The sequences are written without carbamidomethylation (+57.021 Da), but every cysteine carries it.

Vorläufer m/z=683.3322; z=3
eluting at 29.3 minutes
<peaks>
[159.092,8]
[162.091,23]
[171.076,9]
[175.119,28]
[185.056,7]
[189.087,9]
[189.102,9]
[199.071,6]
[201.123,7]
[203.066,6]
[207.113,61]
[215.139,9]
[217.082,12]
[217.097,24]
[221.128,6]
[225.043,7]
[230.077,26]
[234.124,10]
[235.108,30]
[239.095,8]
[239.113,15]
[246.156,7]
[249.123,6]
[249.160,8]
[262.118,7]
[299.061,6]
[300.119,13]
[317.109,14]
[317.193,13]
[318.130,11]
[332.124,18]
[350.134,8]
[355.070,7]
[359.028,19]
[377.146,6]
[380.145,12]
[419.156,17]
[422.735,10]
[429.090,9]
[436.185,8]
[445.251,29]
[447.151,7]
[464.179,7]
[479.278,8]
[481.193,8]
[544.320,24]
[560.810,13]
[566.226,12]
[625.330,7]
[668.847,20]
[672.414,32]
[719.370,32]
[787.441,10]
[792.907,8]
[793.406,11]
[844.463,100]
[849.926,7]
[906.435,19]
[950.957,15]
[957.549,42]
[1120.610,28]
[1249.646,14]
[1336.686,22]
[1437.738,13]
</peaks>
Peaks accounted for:
- 175.119: y1 +R
- 246.156: y2 +A
- 317.193: y3 +A
- 445.251: y4 +Q
- 544.320: y5 +V
- 672.414: y6 +K
- 787.441: y7 +D
- 844.463: y8 +G
- 422.735: y8++
- 957.549: y9 +I
- 479.278: y9++
- 1120.610: y10 +Y
- 560.810: y10++
- 1249.646: y11 +E
- 625.330: y11++
- 1336.686: y12 +S
- 668.847: y12++
- 1437.738: y13 +T
- 719.370: y13++
- 792.907: y14++ +F
- 849.926: y15++ +N
- 950.957: y17++ +SD
- 235.108: b2 +FS
- 350.134: b3 +D
- 464.179: b4 +N
- 217.097: b2-H2O
- 332.124: b3-H2O
- 447.151: b4-NH3
- 207.113: a2
- 436.185: a4
- 171.076: internal TS-H2O
- 185.056: internal SD-H2O
- 189.087: internal TS
- 199.071: internal SE-H2O
- 203.066: internal SD
- 217.082: internal SE
- 221.128: internal FT-CO
- 230.077: internal DN
- 234.124: internal NF-CO
- 249.123: internal FT
- 262.118: internal NF
- 300.119: internal TSE-H2O
- 317.109: internal SDN
- 318.130: internal TSE
- 377.146: internal DNF
- 380.145: internal SEY
- 481.193: internal TSEY
- 793.406: y14++ isotope
Top candidate: FSDNFTSEYIGDKVQAAR [99%]
Monoisotopic mass: 2046.9647 Da; Matched intensity: 82%; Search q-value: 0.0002; Residues the ladder does not order: none

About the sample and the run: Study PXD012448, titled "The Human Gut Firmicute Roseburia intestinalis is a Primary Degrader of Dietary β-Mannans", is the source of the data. Species: Roseburia intestinalis L1-82. The study asks how the gut Firmicute Roseburia intestinalis degrades dietary β-mannans. Cultures grown on YCFA with glucose or acetylated galactoglucomannan (AcGGM) as sole carbon source were compared by label-free proteomics of gel-fractionated proteins. Mid-exponential cultures; bead-beating lysis, TCA precipitation, SDS-PAGE cut into five slices, in-gel tryptic digestion, C18 ZipTip desalting; nanoLC-MS/MS on Q Exactive; MaxQuant label-free quantification. Sample details: strain: L1-82; genome: PRJNA30005; medium: YCFA with 0.5% acetylated galactoglucomannan; time: mid-exponential phase. Proteolysis: trypsin. Measured on Q Exactive (HCD).